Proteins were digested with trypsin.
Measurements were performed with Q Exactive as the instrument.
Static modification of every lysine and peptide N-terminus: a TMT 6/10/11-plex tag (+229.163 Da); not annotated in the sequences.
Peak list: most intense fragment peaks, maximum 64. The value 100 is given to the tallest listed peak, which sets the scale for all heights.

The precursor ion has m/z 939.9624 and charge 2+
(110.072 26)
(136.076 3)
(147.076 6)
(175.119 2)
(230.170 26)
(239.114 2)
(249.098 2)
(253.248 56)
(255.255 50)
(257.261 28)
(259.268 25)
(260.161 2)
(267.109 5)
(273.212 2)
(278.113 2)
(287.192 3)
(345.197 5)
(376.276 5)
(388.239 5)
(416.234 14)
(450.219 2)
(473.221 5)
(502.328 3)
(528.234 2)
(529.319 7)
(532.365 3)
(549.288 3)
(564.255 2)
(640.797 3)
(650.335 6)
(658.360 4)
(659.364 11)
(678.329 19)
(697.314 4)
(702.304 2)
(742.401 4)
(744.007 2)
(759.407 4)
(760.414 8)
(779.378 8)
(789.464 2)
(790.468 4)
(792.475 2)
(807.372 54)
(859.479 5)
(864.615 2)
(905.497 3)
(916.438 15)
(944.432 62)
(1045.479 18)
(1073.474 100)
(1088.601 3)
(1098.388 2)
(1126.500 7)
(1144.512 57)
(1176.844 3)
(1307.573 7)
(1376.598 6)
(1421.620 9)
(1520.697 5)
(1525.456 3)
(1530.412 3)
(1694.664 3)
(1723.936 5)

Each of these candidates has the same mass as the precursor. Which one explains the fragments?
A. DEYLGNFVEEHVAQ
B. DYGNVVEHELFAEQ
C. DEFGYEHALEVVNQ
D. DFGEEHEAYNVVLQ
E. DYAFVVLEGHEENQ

The peptide is DFGEEHEAYNVVLQ (D). Matched fragment ions of the b and y series: 2 for A, 2 for B, 3 for C, 12 for D and 2 for E.

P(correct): 99%
Fragment ions: {"1073.474": "b7+", "944.432": "b6+", "1144.512": "b8+", "807.372": "b5+", "230.170": "cleaved tag", "110.072": "imm. H", "678.329": "b4+", "1045.479": "a7+", "916.438": "a6+", "1421.620": "b10+", "779.378": "a5+", "1307.573": "b9+", "1126.500": "b8-H2O+", "650.335": "a4+", "147.076": "y1+", "345.197": "b1+", "267.109": "internal EH", "1520.697": "b11+", "136.076": "imm. Y", "549.288": "b3+", "249.098": "internal EH-H2O", "528.234": "b7-H2O++", "278.113": "internal YN", "260.161": "y2+", "702.304": "b10-H2O++", "239.114": "internal EH-CO"}